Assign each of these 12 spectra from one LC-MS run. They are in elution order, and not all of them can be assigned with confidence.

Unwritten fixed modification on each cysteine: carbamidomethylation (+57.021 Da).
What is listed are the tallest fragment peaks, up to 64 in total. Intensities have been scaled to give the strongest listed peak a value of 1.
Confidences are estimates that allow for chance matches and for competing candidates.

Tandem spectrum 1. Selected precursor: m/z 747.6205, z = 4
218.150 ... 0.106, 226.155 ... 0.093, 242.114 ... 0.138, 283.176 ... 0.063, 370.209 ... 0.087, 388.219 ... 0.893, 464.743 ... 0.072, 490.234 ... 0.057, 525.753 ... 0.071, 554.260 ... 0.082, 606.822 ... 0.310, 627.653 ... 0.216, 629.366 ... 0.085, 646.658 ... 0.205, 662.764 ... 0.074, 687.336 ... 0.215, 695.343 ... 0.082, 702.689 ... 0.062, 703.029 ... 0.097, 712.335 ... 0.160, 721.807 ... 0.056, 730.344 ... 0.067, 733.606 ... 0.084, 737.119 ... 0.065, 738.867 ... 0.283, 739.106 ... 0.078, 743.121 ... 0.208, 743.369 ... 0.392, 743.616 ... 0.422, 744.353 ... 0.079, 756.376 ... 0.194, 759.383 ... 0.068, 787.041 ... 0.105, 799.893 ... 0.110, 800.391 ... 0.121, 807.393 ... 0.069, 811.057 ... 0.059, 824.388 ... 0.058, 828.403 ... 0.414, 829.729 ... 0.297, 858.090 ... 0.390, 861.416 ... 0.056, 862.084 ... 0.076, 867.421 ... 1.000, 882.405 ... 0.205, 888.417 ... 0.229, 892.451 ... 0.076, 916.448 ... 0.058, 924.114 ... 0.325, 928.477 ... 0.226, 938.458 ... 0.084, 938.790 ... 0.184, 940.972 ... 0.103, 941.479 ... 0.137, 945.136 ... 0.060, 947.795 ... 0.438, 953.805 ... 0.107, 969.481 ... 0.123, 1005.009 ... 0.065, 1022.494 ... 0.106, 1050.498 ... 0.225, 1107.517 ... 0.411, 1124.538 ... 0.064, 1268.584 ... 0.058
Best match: GPAGERGSP(ox)GPAGPKGSP(ox)GEAGRP(ox)GEAGLP(ox)GAK [moderate, 70%] / another sequence or form [very low, 30%]
Peak annotations:
218.150  y(2)
226.155  internal-PK
242.114  internal-P(ox)GA
283.176  internal-GPK
370.209  y(4)-H2O
388.219  y(4)
464.743  y(10) 2+
490.234  b(11) 2+
525.753  b(12) 2+
554.260  b(13) 2+
606.822  y(13) 2+
627.653  y(20) 3+
629.366  y(7)
646.658  y(21) 3+
687.336  b(23) 3+
695.343  b(16) 2+
702.689  y(23) 3+
703.029  y(23) 3+ 13C
712.335  b(8)
730.344  b(17)-NH3 2+
738.867  b(17) 2+
743.121  prec-H2O 4+
743.369  prec-NH3 4+
743.616  prec-NH3 4+ 13C
756.376  y(16) 2+
759.383  y(25) 3+
787.041  b(26) 3+
799.893  y(17) 2+
800.391  y(17) 2+ 13C
807.393  y(27) 3+
828.403  y(18) 2+
829.729  b(28) 3+
867.421  b(29) 3+
882.405  b(10)
888.417  b(20) 2+
892.451  y(19) 2+
924.114  b(31) 3+
928.477  y(10)
940.972  y(20) 2+
941.479  y(20) 2+ 13C
945.136  y(31) 3+
947.795  b(32) 3+
969.481  y(21) 2+
1005.009  y(22) 2+
1050.498  b(12)
1107.517  b(13)

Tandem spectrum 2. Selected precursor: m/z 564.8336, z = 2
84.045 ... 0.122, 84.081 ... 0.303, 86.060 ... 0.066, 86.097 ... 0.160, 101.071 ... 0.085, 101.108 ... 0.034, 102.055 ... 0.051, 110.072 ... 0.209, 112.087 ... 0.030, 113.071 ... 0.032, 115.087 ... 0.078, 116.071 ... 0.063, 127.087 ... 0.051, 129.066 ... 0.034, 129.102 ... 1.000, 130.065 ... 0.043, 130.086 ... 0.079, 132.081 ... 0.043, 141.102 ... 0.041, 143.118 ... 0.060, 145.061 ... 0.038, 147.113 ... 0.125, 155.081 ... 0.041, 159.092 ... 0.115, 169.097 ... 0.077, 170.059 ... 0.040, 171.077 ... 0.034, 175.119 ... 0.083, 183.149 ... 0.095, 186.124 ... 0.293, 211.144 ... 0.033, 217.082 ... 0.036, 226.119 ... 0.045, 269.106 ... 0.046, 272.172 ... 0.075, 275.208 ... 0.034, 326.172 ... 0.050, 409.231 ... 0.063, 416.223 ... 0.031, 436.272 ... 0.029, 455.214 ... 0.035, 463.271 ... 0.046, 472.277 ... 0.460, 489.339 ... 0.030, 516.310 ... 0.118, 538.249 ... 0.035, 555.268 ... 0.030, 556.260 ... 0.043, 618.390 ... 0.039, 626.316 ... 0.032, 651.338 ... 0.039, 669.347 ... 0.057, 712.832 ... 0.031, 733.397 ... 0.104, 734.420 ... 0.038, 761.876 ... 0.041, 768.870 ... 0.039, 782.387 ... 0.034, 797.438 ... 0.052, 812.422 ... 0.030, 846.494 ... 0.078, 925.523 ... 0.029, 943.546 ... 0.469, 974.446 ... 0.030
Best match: GKPLDETLKK [very high, 99%]
Order not shown by the fragments: G1-K2, L4-E6, T7-L8
Peak annotations:
84.045  imm(E-H2O)
84.081  imm(K-NH3)
86.097  imm(L/I)
101.108  imm(K)
102.055  imm(E)
129.102  y(1)-H2O
130.086  y(1)-NH3
147.113  y(1)
169.097  b(2)-NH3
186.124  b(2)
275.208  y(2)
326.172  internal-PLD
455.214  internal-PLDE
463.271  y(8)-H2O 2+
472.277  y(8) 2+
489.339  y(4)
556.260  internal-PLDET
669.347  internal-PLDETL
846.494  y(7)
943.546  y(8)

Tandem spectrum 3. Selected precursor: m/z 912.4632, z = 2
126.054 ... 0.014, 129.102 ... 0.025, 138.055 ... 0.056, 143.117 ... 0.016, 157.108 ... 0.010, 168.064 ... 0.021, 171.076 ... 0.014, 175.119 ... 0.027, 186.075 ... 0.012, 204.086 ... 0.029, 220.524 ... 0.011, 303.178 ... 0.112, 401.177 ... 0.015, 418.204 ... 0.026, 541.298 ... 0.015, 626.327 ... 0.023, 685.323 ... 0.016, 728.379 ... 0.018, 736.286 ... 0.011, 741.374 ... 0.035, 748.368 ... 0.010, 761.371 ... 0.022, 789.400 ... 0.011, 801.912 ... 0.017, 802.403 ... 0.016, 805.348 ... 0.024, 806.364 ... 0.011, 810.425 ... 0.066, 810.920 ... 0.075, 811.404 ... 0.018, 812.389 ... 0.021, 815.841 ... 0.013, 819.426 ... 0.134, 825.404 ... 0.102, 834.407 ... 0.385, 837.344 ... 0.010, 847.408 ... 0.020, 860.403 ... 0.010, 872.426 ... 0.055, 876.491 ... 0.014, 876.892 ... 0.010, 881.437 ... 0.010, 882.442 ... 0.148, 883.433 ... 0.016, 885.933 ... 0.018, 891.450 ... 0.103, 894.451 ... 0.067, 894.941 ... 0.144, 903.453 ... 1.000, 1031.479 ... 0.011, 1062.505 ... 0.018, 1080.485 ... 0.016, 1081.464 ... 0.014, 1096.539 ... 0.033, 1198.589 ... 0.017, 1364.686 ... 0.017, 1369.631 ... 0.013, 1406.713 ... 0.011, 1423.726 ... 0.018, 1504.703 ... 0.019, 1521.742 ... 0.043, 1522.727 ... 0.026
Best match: GEP(ox)GLRGEIGNPGRDGAR [very low, 35%] / another sequence or form [moderate, 65%]
Peak annotations:
157.108  y(1)-H2O
171.076  internal-P(ox)G
175.119  y(1)
303.178  y(3)
401.177  y(4)-NH3
418.204  y(4)
626.327  b(6)
728.379  y(7)
761.371  b(15) 2+
810.425  y(16)-H2O 2+
810.920  y(16)-NH3 2+
812.389  b(8)
819.426  y(16) 2+
825.404  b(17) 2+
881.437  y(9)-H2O
903.453  prec-H2O 2+
1096.539  b(11)
1198.589  y(12)
1406.713  b(14)
1504.703  b(15)-NH3
1521.742  b(15)

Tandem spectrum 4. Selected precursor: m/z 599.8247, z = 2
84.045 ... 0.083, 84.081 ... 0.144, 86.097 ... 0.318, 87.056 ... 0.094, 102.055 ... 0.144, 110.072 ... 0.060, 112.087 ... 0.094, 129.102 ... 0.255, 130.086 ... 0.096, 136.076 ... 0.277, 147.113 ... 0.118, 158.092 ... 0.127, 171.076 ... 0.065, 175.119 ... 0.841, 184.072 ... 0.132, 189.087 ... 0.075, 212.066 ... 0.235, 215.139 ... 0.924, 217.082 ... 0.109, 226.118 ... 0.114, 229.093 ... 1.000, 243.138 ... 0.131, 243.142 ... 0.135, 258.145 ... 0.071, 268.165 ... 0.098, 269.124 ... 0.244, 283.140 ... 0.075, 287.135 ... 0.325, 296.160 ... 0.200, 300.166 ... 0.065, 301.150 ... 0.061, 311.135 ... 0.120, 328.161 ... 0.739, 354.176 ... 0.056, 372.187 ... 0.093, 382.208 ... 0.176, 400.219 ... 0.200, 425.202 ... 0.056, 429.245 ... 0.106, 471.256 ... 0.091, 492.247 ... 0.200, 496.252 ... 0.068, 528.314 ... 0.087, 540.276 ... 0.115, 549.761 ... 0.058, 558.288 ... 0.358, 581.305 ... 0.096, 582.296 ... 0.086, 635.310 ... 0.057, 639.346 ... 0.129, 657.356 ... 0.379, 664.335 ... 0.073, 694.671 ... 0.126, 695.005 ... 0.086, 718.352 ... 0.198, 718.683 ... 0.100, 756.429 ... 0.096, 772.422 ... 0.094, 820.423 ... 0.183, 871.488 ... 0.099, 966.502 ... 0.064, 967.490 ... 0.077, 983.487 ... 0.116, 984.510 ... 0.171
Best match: NNVVSVNKEPV [moderate, 75%] / another sequence or form [very low, 25%]
Peak annotations:
84.045  imm(E-H2O)
84.081  imm(K-NH3)
87.056  a(1)
102.055  imm(E)
212.066  b(2)-NH3
215.139  y(2)
229.093  b(2)
283.140  internal-SVN-H2O
300.166  a(3)
301.150  internal-SVN
311.135  b(3)-NH3
328.161  b(3)
354.176  internal-NKE-H2O
372.187  internal-NKE
400.219  internal-NVVS
429.245  internal-SVNK
471.256  internal-VNKE
496.252  b(5)-H2O
772.422  y(7)
871.488  y(8)
966.502  b(9)-H2O
967.490  b(9)-NH3
984.510  b(9)

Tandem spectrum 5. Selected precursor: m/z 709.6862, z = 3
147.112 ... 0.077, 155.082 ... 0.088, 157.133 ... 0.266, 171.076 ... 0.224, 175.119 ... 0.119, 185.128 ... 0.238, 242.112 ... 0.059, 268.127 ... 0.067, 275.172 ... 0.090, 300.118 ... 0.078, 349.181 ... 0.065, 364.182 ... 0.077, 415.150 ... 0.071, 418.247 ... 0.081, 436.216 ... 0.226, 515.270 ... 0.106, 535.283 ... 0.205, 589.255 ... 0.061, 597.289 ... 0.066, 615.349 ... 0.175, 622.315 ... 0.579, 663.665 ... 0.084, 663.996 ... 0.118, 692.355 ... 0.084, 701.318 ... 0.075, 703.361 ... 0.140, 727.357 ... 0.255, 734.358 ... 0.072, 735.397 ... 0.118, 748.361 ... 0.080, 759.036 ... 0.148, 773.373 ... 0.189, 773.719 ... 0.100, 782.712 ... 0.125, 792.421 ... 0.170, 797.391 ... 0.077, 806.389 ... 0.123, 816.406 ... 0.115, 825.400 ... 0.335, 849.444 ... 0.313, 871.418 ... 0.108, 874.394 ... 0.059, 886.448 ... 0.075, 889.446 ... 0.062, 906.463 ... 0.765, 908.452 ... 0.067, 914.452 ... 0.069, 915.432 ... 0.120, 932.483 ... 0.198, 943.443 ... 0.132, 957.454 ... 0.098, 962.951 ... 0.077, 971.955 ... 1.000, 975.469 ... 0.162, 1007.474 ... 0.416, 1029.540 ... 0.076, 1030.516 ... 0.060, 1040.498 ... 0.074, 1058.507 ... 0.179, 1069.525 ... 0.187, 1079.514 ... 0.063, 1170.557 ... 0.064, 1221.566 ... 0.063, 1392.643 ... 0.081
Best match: LAGGSCRAPSTYGGGLSVSSSR [high, 90%]
Order not shown by the fragments: G4-S5, C6-A8, P9-S10
Peak annotations:
157.133  a(2)
175.119  y(1)
185.128  b(2)
349.181  y(3)
436.216  y(4)
535.283  y(5)
622.315  y(6)
735.397  y(7)
773.373  b(8)
792.421  y(8)
849.444  y(9)
871.418  y(17) 2+
889.446  y(10)-NH3
906.463  y(10)
943.443  y(19) 2+
957.454  b(10)
962.951  y(20)-H2O 2+
971.955  y(20) 2+
1007.474  y(21) 2+
1030.516  a(11)
1040.498  b(11)-H2O
1058.507  b(11)
1069.525  y(11)
1221.566  b(12)
1392.643  b(15)

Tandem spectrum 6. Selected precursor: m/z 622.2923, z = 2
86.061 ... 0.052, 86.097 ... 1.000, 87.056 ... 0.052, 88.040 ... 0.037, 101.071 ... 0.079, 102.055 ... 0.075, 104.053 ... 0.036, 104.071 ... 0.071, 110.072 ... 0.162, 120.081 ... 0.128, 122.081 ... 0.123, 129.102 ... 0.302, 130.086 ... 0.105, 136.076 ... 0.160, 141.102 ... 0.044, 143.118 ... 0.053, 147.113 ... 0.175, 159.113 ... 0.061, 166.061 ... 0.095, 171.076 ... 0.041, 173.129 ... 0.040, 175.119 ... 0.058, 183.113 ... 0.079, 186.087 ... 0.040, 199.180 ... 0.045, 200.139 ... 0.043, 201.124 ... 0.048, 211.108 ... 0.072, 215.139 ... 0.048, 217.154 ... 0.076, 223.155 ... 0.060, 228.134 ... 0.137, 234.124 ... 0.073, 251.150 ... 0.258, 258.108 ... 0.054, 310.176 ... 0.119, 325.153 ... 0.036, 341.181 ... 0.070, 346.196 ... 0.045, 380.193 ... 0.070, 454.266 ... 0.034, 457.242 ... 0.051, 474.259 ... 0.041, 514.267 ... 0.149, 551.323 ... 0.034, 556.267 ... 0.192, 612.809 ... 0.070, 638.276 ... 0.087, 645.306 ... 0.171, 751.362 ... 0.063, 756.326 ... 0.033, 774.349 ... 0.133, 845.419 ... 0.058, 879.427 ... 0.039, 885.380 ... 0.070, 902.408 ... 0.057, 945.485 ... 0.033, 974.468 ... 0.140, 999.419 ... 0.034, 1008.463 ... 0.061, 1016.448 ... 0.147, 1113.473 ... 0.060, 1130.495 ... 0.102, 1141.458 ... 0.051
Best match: INNQEMGFYK [very high, 99%]
Order not shown by the fragments: none
Peak annotations:
86.097  imm(L/I)
87.056  imm(N)
101.071  imm(Q)
102.055  imm(E)
104.053  imm(M)
120.081  imm(F)
129.102  y(1)-H2O
130.086  y(1)-NH3
136.076  imm(Y)
147.113  y(1)
200.139  a(2)
211.108  b(2)-NH3
228.134  b(2)
258.108  internal-QE
310.176  y(2)
325.153  b(3)-NH3
457.242  y(3)
514.267  y(4)
645.306  y(5)
774.349  y(6)
885.380  y(7)-NH3
902.408  y(7)
999.419  y(8)-NH3
1016.448  y(8)
1113.473  y(9)-NH3
1130.495  y(9)

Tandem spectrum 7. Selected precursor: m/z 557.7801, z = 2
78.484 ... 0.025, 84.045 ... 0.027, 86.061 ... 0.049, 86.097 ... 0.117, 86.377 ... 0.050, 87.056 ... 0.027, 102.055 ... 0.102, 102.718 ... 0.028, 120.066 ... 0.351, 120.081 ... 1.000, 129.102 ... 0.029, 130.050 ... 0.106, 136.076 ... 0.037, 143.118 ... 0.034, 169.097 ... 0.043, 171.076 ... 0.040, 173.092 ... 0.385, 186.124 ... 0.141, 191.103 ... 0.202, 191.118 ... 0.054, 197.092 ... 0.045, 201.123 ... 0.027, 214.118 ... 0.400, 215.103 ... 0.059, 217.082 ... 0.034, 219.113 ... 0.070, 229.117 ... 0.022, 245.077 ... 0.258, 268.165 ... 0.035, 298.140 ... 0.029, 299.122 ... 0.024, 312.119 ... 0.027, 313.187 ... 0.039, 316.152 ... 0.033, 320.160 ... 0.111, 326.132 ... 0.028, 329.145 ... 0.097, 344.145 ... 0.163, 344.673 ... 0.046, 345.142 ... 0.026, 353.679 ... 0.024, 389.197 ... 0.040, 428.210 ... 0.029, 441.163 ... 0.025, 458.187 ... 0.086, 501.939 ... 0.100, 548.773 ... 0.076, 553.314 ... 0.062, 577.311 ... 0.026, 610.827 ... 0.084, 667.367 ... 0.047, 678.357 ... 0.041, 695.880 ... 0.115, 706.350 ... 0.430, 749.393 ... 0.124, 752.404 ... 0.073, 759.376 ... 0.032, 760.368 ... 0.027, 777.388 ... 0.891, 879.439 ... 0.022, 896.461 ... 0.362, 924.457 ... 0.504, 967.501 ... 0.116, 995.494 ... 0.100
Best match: RLYGSEAFAT [very high, 99%]
Order not shown by the fragments: R1-S5
Peak annotations:
84.045  imm(E-H2O)
86.097  imm(L/I)
102.055  y(1)-H2O
120.066  y(1)
120.081  imm(F)
136.076  imm(Y)
173.092  y(2)-H2O
191.103  y(2)
191.118  internal-AF-CO
217.082  internal-SE
219.113  internal-AF
320.160  y(3)-H2O
344.673  b(6)-H2O 2+
345.142  internal-GSEA
353.679  b(6) 2+
389.197  b(7) 2+
548.773  prec-H2O 2+
577.311  b(5)
678.357  a(6)
706.350  b(6)
749.393  a(7)
759.376  b(7)-H2O
760.368  b(7)-NH3
777.388  b(7)
896.461  a(8)
924.457  b(8)
967.501  a(9)
995.494  b(9)

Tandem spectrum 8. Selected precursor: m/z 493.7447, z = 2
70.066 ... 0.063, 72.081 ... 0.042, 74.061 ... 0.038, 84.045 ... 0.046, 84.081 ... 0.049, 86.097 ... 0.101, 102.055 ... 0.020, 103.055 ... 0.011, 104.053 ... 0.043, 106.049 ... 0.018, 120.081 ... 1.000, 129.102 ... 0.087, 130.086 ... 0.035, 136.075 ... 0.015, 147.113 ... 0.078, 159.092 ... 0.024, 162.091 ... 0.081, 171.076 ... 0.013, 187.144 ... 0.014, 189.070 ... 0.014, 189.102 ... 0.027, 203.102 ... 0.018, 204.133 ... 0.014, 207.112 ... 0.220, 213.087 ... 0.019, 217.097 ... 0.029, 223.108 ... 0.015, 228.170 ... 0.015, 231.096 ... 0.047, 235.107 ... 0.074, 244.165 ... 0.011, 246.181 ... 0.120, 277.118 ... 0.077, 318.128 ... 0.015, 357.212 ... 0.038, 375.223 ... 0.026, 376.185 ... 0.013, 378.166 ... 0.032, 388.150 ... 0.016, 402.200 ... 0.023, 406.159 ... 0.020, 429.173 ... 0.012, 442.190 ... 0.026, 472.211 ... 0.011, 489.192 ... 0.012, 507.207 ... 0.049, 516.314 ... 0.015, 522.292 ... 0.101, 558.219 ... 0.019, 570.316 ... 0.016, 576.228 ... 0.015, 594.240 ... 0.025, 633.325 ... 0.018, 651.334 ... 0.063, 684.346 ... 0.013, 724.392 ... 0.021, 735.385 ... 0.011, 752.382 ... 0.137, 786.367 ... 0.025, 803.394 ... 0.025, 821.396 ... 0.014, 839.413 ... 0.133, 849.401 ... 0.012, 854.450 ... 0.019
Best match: FSTEFEVK [very high, 99%]
Order not shown by the fragments: none
Peak annotations:
72.081  imm(V)
74.061  imm(T)
84.045  imm(E-H2O)
84.081  imm(K-NH3)
102.055  imm(E)
120.081  imm(F)
129.102  y(1)-H2O
130.086  y(1)-NH3
147.113  y(1)
203.102  internal-TE-CO
207.112  a(2)
213.087  internal-TE-H2O
217.097  b(2)-H2O
228.170  y(2)-H2O
231.096  internal-TE
235.107  b(2)
246.181  y(2)
277.118  internal-EF
318.128  internal-STE
357.212  y(3)-H2O
375.223  y(3)
376.185  internal-FEV
378.166  internal-TEF
388.150  internal-EFE-H2O
406.159  internal-EFE
507.207  internal-TEFE
522.292  y(4)
633.325  y(5)-H2O
651.334  y(5)
752.382  y(6)
821.396  y(7)-H2O
839.413  y(7)

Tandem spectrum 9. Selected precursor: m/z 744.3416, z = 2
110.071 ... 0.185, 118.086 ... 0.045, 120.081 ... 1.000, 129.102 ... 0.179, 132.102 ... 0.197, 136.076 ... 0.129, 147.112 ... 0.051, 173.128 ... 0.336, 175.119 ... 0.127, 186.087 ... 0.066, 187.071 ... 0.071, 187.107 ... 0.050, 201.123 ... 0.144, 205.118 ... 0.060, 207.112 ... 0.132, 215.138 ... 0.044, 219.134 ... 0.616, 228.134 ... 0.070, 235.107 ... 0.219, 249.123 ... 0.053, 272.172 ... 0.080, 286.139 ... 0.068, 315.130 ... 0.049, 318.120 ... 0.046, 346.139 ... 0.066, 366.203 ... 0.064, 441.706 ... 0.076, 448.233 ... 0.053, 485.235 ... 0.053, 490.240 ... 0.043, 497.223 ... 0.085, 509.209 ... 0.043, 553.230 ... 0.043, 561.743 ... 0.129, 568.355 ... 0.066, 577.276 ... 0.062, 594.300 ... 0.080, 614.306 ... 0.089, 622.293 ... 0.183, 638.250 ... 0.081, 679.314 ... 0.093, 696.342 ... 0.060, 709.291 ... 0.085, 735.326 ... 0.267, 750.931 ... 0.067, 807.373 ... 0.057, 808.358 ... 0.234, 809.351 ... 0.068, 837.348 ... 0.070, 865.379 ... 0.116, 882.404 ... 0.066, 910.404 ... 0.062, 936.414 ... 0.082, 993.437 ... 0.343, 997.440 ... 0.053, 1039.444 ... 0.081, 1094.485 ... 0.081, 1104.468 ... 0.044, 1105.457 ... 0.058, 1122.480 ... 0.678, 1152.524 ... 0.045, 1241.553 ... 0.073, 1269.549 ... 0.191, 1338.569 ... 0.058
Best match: ADVQAHGEGQEFSI [very high, 99%]
Order not shown by the fragments: A1-D2, Q4-A5
Peak annotations:
110.071  imm(H)
120.081  imm(F)
132.102  y(1)
186.087  internal-GQ
187.071  b(2)
201.123  y(2)-H2O
207.112  internal-FS-CO
219.134  y(2)
228.134  internal-VQ
235.107  internal-FS
286.139  b(3)
315.130  internal-EGQ
366.203  y(3)
485.235  b(5)
497.223  b(10) 2+
553.230  b(11)-NH3 2+
561.743  b(11) 2+
594.300  a(6)
622.293  b(6)
679.314  b(7)
808.358  b(8)
865.379  b(9)
993.437  b(10)
1094.485  a(11)
1104.468  b(11)-H2O
1105.457  b(11)-NH3
1122.480  b(11)
1241.553  a(12)
1269.549  b(12)
1338.569  b(13)-H2O

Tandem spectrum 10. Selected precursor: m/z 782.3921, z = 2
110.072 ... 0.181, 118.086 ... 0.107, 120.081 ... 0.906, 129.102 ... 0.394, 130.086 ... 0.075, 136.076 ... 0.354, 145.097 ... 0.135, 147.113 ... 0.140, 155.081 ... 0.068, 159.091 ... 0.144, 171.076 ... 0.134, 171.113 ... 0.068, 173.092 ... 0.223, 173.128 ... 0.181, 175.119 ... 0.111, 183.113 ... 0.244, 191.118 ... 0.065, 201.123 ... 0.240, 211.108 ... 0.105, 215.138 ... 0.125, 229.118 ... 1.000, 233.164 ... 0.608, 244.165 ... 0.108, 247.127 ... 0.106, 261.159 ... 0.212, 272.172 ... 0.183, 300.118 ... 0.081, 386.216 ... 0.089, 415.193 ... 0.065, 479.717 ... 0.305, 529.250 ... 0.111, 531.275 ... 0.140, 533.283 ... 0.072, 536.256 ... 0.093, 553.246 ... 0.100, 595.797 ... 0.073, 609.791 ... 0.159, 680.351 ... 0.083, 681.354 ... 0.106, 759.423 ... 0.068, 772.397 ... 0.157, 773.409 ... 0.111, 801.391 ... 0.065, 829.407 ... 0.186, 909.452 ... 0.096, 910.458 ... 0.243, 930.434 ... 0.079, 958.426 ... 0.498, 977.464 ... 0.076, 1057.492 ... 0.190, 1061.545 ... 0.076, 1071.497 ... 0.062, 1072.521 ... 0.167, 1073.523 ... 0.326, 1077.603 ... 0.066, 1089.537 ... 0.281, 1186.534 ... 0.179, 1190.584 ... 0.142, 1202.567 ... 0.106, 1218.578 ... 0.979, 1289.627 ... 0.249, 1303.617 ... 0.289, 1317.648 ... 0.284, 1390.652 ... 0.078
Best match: FLPREEGPYEVEV [very high, 99%]
Order not shown by the fragments: F1-L2, P3-E6, G7-Y9
Peak annotations:
118.086  y(1)
120.081  imm(F)
136.076  imm(Y)
155.081  internal-GP
229.118  y(2)-H2O
233.164  a(2)
247.127  y(2)
261.159  b(2)
415.193  internal-REE
609.791  b(10) 2+
772.397  b(6)
909.452  b(8)-NH3
1061.545  a(9)
1089.537  b(9)
1190.584  a(10)
1218.578  b(10)
1303.617  y(11)
1317.648  b(11)

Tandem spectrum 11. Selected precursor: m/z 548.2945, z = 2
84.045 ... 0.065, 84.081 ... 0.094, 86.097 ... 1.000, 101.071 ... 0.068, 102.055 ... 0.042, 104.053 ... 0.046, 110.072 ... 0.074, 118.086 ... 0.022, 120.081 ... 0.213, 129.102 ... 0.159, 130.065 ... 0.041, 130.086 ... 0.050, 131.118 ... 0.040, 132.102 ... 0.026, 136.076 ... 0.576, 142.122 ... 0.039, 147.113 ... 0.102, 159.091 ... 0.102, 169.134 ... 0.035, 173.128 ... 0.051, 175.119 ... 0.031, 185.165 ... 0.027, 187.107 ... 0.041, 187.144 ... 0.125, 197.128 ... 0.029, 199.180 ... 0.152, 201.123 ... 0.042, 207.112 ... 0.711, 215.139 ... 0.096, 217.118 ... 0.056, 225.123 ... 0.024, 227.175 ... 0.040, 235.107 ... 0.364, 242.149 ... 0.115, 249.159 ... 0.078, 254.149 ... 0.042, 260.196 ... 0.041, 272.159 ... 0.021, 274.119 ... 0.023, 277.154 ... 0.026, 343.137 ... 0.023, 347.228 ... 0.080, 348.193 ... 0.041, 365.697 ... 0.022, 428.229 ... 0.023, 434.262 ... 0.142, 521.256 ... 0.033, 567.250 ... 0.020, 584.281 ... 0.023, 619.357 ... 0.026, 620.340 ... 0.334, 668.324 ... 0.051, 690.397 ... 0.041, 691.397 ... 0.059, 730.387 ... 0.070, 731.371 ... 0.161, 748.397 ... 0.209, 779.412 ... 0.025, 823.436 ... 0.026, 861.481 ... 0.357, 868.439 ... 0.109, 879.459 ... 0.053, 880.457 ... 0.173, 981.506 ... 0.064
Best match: AYLQWSSLK [very high, 99%]
Order not shown by the fragments: A1-Y2
Peak annotations:
84.045  imm(Q-NH3)
84.081  imm(K-NH3)
86.097  imm(L/I)
101.071  imm(Q)
129.102  y(1)-H2O
130.086  y(1)-NH3
136.076  imm(Y)
147.113  y(1)
159.091  imm(W)
173.128  internal-SL-CO
201.123  internal-SL
207.112  a(2)
235.107  b(2)
242.149  internal-LQ
249.159  internal-YL-CO
260.196  y(2)
274.119  internal-WS
277.154  internal-YL
347.228  y(3)
348.193  b(3)
365.697  y(6)-H2O 2+
428.229  internal-LQW
434.262  y(4)
620.340  y(5)
730.387  y(6)-H2O
731.371  y(6)-NH3
748.397  y(6)
861.481  y(7)

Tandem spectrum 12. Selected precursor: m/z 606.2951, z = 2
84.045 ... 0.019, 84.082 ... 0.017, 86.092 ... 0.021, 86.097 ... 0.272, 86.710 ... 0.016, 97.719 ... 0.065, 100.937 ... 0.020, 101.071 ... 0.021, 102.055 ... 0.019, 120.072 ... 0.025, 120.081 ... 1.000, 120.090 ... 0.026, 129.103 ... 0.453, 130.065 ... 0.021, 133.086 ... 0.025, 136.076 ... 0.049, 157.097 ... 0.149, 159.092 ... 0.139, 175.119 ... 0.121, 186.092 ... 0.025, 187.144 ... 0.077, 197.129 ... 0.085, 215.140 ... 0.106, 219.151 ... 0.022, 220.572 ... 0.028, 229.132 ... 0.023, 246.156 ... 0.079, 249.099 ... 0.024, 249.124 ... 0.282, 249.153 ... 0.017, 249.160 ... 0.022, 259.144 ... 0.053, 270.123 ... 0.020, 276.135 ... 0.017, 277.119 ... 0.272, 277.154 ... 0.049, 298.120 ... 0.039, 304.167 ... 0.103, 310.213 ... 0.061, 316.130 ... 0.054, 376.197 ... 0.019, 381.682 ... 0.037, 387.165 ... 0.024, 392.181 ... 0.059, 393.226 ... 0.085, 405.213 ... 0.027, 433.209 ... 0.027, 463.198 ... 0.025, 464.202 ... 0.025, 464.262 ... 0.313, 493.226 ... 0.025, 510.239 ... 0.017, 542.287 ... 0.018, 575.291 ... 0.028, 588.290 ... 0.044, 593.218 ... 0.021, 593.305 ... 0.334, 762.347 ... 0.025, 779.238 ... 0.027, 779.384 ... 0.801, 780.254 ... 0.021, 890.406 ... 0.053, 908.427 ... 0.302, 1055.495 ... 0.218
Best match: GVFEWEAFAR [very high, 99%]
Order not shown by the fragments: G1-V2
Peak annotations:
84.045  imm(E-H2O)
102.055  imm(E)
120.081  imm(F)
129.103  a(2)
157.097  b(2)
159.092  imm(W)
175.119  y(1)
229.132  y(2)-NH3
246.156  y(2)
249.124  internal-FE-CO
277.119  internal-FE
298.120  internal-EW-H2O
304.167  b(3)
316.130  internal-EW
376.197  y(3)-NH3
381.682  y(6)-NH3 2+
387.165  internal-WEA
393.226  y(3)
405.213  a(4)
433.209  b(4)
463.198  internal-FEW
464.262  y(4)
575.291  y(5)-H2O
593.305  y(5)
779.384  y(6)
908.427  y(7)
1055.495  y(8)

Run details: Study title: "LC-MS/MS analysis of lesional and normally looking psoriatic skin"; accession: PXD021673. The material is from Homo sapiens. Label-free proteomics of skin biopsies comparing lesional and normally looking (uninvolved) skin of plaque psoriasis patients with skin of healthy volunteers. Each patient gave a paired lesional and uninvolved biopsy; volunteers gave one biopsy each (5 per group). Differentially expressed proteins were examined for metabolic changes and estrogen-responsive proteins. Recorded for this sample: material: healthy skin; clinical group: healthy volunteer. enzyme=trypsin. Data were collected with HCD fragmentation on Q Exactive.